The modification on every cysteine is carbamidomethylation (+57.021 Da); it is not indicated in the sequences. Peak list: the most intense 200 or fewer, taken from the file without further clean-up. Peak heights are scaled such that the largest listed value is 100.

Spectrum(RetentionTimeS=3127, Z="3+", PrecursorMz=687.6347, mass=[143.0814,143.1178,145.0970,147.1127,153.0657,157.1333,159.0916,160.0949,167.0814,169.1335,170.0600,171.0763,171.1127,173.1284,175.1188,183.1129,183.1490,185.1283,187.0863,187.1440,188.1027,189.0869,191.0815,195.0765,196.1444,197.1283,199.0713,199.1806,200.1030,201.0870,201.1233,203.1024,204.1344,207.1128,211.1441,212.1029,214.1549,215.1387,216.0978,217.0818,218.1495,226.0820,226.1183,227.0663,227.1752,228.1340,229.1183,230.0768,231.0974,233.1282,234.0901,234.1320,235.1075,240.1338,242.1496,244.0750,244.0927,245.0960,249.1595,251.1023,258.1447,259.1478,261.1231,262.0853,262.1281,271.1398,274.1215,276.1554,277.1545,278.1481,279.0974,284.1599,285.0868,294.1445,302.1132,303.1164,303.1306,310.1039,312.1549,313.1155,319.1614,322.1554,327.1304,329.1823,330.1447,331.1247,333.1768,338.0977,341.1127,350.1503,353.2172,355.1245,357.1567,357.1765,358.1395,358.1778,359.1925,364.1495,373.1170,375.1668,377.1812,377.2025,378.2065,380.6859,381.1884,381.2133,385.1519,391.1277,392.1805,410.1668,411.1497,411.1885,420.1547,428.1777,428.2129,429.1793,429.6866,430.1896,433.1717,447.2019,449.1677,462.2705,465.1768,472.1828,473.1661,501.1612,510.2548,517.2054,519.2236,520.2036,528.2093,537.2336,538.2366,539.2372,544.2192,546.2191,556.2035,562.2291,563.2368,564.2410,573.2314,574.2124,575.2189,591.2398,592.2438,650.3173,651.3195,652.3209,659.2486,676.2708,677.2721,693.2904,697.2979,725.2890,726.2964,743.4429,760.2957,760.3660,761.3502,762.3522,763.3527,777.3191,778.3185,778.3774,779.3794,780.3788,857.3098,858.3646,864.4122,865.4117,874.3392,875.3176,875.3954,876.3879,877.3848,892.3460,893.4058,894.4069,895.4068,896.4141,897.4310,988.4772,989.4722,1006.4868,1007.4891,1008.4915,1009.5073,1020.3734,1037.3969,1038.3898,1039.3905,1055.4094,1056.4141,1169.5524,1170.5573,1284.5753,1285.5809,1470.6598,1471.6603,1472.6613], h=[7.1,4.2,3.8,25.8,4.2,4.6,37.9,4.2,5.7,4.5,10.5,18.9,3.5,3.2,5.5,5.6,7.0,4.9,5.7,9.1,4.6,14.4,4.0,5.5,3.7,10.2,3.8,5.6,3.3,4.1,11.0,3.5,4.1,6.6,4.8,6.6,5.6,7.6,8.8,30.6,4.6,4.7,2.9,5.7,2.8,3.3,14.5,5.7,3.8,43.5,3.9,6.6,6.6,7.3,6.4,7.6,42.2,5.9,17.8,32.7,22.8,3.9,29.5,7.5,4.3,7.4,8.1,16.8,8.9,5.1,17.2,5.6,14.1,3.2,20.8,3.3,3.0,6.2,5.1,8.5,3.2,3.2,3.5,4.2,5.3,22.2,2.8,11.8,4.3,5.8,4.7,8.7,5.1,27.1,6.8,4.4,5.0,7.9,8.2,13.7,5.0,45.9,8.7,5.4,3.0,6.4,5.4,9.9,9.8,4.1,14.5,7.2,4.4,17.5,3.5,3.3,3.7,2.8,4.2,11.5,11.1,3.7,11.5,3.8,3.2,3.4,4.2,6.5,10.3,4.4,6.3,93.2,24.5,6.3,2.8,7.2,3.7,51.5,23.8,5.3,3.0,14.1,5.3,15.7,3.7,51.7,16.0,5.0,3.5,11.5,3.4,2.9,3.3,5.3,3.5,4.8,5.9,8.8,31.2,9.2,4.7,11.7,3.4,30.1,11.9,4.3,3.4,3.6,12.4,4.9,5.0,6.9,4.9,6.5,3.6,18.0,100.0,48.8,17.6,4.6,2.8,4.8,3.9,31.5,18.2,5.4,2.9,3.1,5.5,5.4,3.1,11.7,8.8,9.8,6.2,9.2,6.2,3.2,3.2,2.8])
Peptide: TDNPYWDYLDQICTEK
Match probability: 99%
Alternatives: none
Modified residues: only the fixed ones
Molecular formula: C91H129N21O32S
Calculated monoisotopic mass: 2059.8833 Da
Precursor error: -0.5 ppm
Intensity explained: 76%
Backbone bonds with an ion: 14 of 15
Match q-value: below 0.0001
Protein's organism: Aliivibrio salmonicida
Observed mass: 2059.882 Da
Annotation:
893.4058  y7
537.2336  y4
650.3173  y5
562.2291  internal PYWD
894.4069  y7 isotope
377.2025  y3
233.1282  internal PY-CO
244.0927  internal DQ
159.0916  immonium W
251.1023  internal DY-CO
1006.4868  y8
761.3502  y6-NH3
217.0818  b2
778.3774  y6
261.1231  internal PY
357.1765  internal LDQ
147.1127  y1
538.2366  y4 isotope
563.2368  internal PYWD isotope
258.1447  y2-H2O
331.1247  b3
302.1132  internal WD
1007.4891  y8 isotope
892.3460  b7
249.1595  internal YL-CO
895.4068  y7 2nd isotope
428.1777  b4
279.0974  internal DY
276.1554  y2
651.3195  y5 isotope
591.2398  b5
411.1497  b4-NH3
229.1183  internal LD
189.0869  a2
574.2124  b5-NH3
375.1668  internal NPY
779.3794  y6 isotope
1055.4094  b8
777.3191  b6
465.1768  internal YWD
447.2019  y7^2+
201.1233  internal LD-CO
519.2236  y4-H2O
391.1277  internal CTE
392.1805  internal DYL
1169.5524  y9
1284.5753  y10
762.3522  y6-NH3 isotope
277.1545  internal YL
1056.4141  b8 isotope
216.0978  internal DQ-CO
760.3660  y6-H2O
378.2065  y3 isotope
313.1155  b3-H2O
373.1170  internal CTE-H2O
274.1215  internal IC
244.0750  internal CT-H2O
262.0853  internal CT
875.3176  b7-NH3
234.1320  internal PY-CO isotope
212.1029  internal NP
517.2054  internal DQIC
242.1496  internal QI
539.2372  y4 2nd isotope
1285.5809  y10 isotope
1170.5573  y9 isotope
760.2957  b6-NH3
245.0960  internal DQ isotope
350.1503  internal YW
230.0768  internal DN
214.1549  internal QI-CO
1037.3969  b8-H2O
380.6859  y6-H2O^2+
1008.4915  y8 2nd isotope
575.2189  b5-NH3 isotope
725.2890  internal PYWDY
564.2410  internal PYWD 2nd isotope
359.1925  y3-H2O
652.3209  y5 2nd isotope
874.3392  b7-H2O
875.3954  y7-H2O
988.4772  y8-H2O
763.3527  y6-NH3 2nd isotope
896.4141  y7 3rd isotope
358.1778  internal LDQ isotope
520.2036  y4-NH3
262.1281  internal PY isotope
780.3788  y6 2nd isotope
160.0949  immonium W isotope
410.1668  b4-H2O
234.0901  internal CT-CO
989.4722  y8-H2O isotope
259.1478  y2-H2O isotope
199.0713  b2-H2O
231.0974  internal TE
592.2438  b5 isotope
327.1304  internal DNP
203.1024  internal TE-CO
726.2964  internal PYWDY isotope
778.3185  b6 isotope
429.1793  b4 isotope
303.1164  internal WD isotope
1471.6603  y11 isotope
1470.6598  y11
322.1554  internal YW-CO
381.1884  y6-H2O^2+ isotope
573.2314  b5-H2O
303.1306  a3
1472.6613  y11 2nd isotope

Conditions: This sample is of Aliivibrio salmonicida LFI1238 origin. Sample details: strain: LFI1238; medium: minimal medium with 1% beta-chitin as sole carbon source; time: mid-exponential phase. The protease used was trypsin. How were the spectra acquired? On Q Exactive, using HCD.